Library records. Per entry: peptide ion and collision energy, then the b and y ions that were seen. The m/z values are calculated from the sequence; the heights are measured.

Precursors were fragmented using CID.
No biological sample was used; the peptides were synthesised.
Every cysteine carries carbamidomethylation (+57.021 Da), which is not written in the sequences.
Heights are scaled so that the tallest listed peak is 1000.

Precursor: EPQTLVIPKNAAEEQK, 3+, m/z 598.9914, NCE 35
m/z = 227.103; rel = 6; ann = b2
m/z = 275.171; rel = 8; ann = y2
m/z = 302.650; rel = 3; ann = y5^2
m/z = 338.169; rel = 22; ann = y6^2
m/z = 355.161; rel = 5; ann = b3
m/z = 395.190; rel = 7; ann = y7^2
m/z = 404.214; rel = 51; ann = y3
m/z = 456.209; rel = 3; ann = b4
m/z = 503.800; rel = 9; ann = b9^2
m/z = 507.764; rel = 387; ann = y9^2
m/z = 533.257; rel = 290; ann = y4
m/z = 560.822; rel = 11; ann = b10^2
m/z = 564.306; rel = 979; ann = y10^2
m/z = 569.293; rel = 14; ann = b5
m/z = 604.294; rel = 15; ann = y5
m/z = 613.841; rel = 1000; ann = y11^2
m/z = 668.361; rel = 4; ann = b6
m/z = 670.383; rel = 184; ann = y12^2
m/z = 675.331; rel = 11; ann = y6
m/z = 696.380; rel = 9; ann = b13^2
m/z = 720.906; rel = 252; ann = y13^2
m/z = 760.901; rel = 10; ann = b14^2
m/z = 781.445; rel = 14; ann = b7
m/z = 784.936; rel = 61; ann = y14^2
m/z = 789.374; rel = 31; ann = y7
m/z = 824.931; rel = 6; ann = b15^2
m/z = 878.498; rel = 3; ann = b8
m/z = 1014.521; rel = 3; ann = y9

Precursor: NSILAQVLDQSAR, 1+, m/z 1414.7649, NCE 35
m/z = 428.250; rel = 24; ann = b4
m/z = 461.247; rel = 1000; ann = y4
m/z = 499.287; rel = 24; ann = b5
m/z = 576.274; rel = 147; ann = y5
m/z = 627.346; rel = 62; ann = b6
m/z = 689.358; rel = 27; ann = y6
m/z = 726.414; rel = 62; ann = b7
m/z = 788.426; rel = 94; ann = y7
m/z = 839.499; rel = 25; ann = b8
m/z = 954.525; rel = 27; ann = b9
m/z = 987.522; rel = 71; ann = y9
m/z = 1100.606; rel = 25; ann = y10
m/z = 1169.616; rel = 23; ann = b11
m/z = 1240.653; rel = 12; ann = b12
m/z = 1300.722; rel = 85; ann = y12

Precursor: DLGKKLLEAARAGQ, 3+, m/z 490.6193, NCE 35
m/z = 147.076; rel = 12; ann = y1
m/z = 204.098; rel = 7; ann = y2
m/z = 207.621; rel = 1; ann = b4^2
m/z = 216.122; rel = 1; ann = y4^2
m/z = 229.118; rel = 101; ann = b2
m/z = 251.640; rel = 3; ann = y5^2
m/z = 271.668; rel = 1; ann = b5^2
m/z = 275.135; rel = 17; ann = y3
m/z = 286.140; rel = 6; ann = b3
m/z = 287.159; rel = 12; ann = y6^2
m/z = 328.211; rel = 3; ann = b6^2
m/z = 351.680; rel = 5; ann = y7^2
m/z = 384.753; rel = 21; ann = b7^2
m/z = 408.222; rel = 22; ann = y8^2
m/z = 431.236; rel = 64; ann = y4
m/z = 449.274; rel = 30; ann = b8^2
m/z = 464.764; rel = 20; ann = y9^2
m/z = 484.792; rel = 136; ann = b9^2
m/z = 502.273; rel = 157; ann = y5
m/z = 520.311; rel = 15; ann = b10^2
m/z = 528.812; rel = 66; ann = y10^2
m/z = 542.330; rel = 16; ann = b5
m/z = 573.310; rel = 340; ann = y6
m/z = 592.859; rel = 61; ann = y11^2
m/z = 598.362; rel = 23; ann = b11^2
m/z = 621.370; rel = 1000; ann = y12^2
m/z = 633.880; rel = 13; ann = b12^2
m/z = 655.414; rel = 26; ann = b6
m/z = 662.391; rel = 76; ann = b13^2
m/z = 677.912; rel = 7; ann = y13^2
m/z = 702.353; rel = 194; ann = y7
m/z = 768.498; rel = 31; ann = b7
m/z = 815.437; rel = 39; ann = y8
m/z = 897.540; rel = 8; ann = b8
m/z = 928.521; rel = 28; ann = y9
m/z = 968.578; rel = 4; ann = b9
m/z = 1039.615; rel = 2; ann = b10
m/z = 1056.616; rel = 5; ann = y10
m/z = 1323.774; rel = 1; ann = b13

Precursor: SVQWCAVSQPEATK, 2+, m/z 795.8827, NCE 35
m/z = 248.160; rel = 42; ann = y2
m/z = 315.166; rel = 62; ann = b3
m/z = 319.198; rel = 54; ann = y3
m/z = 430.230; rel = 3; ann = y8^2
m/z = 448.240; rel = 16; ann = y4
m/z = 465.748; rel = 2; ann = y9^2
m/z = 501.246; rel = 63; ann = b4
m/z = 545.293; rel = 1000; ann = y5
m/z = 638.803; rel = 44; ann = y11^2
m/z = 661.276; rel = 78; ann = b5
m/z = 673.352; rel = 232; ann = y6
m/z = 702.832; rel = 277; ann = y12^2
m/z = 732.313; rel = 115; ann = b6
m/z = 752.367; rel = 11; ann = y13^2
m/z = 760.384; rel = 713; ann = y7
m/z = 831.382; rel = 296; ann = b7
m/z = 859.452; rel = 220; ann = y8
m/z = 918.414; rel = 156; ann = b8
m/z = 930.489; rel = 224; ann = y9
m/z = 1046.472; rel = 504; ann = b9
m/z = 1090.520; rel = 264; ann = y10
m/z = 1143.525; rel = 8; ann = b10
m/z = 1272.568; rel = 38; ann = b11
m/z = 1276.599; rel = 210; ann = y11
m/z = 1343.605; rel = 152; ann = b12
m/z = 1404.658; rel = 10; ann = y12
m/z = 1444.653; rel = 78; ann = b13

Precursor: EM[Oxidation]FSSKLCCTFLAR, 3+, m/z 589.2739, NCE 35
m/z = 175.119; rel = 37; ann = y1
m/z = 180.124; rel = 9; ann = y3^2
m/z = 246.156; rel = 75; ann = y2
m/z = 253.658; rel = 17; ann = y4^2
m/z = 277.085; rel = 73; ann = b2
m/z = 304.182; rel = 28; ann = y5^2
m/z = 359.240; rel = 152; ann = y3
m/z = 384.197; rel = 53; ann = y6^2
m/z = 420.202; rel = 36; ann = b7^2
m/z = 424.154; rel = 85; ann = b3
m/z = 464.212; rel = 118; ann = y7^2
m/z = 500.217; rel = 110; ann = b8^2
m/z = 506.309; rel = 185; ann = y4
m/z = 520.754; rel = 95; ann = y8^2
m/z = 580.233; rel = 1000; ann = b9^2
m/z = 584.802; rel = 22; ann = y9^2
m/z = 598.218; rel = 31; ann = b5
m/z = 607.356; rel = 193; ann = y5
m/z = 628.318; rel = 412; ann = y10^2
m/z = 630.757; rel = 31; ann = b10^2
m/z = 671.834; rel = 458; ann = y11^2
m/z = 704.291; rel = 23; ann = b11^2
m/z = 745.368; rel = 827; ann = y12^2
m/z = 760.833; rel = 135; ann = b12^2
m/z = 767.387; rel = 149; ann = y6
m/z = 796.351; rel = 97; ann = b13^2
m/z = 818.886; rel = 35; ann = y13^2
m/z = 927.418; rel = 68; ann = y7
m/z = 999.427; rel = 2; ann = b8
m/z = 1040.502; rel = 20; ann = y8
m/z = 1255.629; rel = 2; ann = y10